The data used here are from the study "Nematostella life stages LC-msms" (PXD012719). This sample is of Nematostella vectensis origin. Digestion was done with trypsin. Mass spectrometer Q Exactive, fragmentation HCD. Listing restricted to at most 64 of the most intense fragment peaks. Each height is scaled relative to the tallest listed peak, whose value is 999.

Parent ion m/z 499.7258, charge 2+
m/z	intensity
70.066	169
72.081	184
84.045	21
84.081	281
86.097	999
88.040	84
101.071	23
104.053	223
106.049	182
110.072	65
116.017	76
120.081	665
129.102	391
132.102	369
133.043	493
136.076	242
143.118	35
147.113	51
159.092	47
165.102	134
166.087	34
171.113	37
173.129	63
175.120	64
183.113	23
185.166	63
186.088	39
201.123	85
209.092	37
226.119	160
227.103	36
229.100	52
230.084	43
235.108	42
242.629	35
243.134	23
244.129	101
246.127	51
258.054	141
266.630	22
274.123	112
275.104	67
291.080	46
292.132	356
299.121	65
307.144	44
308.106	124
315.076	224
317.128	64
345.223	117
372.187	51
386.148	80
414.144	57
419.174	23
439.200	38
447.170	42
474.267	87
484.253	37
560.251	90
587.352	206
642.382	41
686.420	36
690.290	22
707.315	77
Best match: DKQGMFC(+57.02)L (0.95)
PTMs: carbamidomethylation on C7
Mass error: +0.9 ppm
Backbone bonds with an ion: 5 of 7
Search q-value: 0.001
Precursor neutral mass: 997.437 Da
Assigned peaks: 132.102 y1 +L; 292.132 y2 +C(+57.02); 439.200 y3 +F; 244.129 b2 +DK; 372.187 b3 +Q; 560.251 b5 +GM; 707.315 b6 +F; 274.123 y2-H2O; 226.119 b2-H2O; 227.103 b2-NH3; 690.290 b6-NH3; 88.040 a1; 186.088 internal QG; 308.106 internal FC(+57.02); 317.128 internal QGM; 84.045 imm Q-NH3; 84.081 imm K-NH3; 86.097 imm L/I; 101.071 imm Q; 104.053 imm M; 120.081 imm F; 133.043 imm C(cam)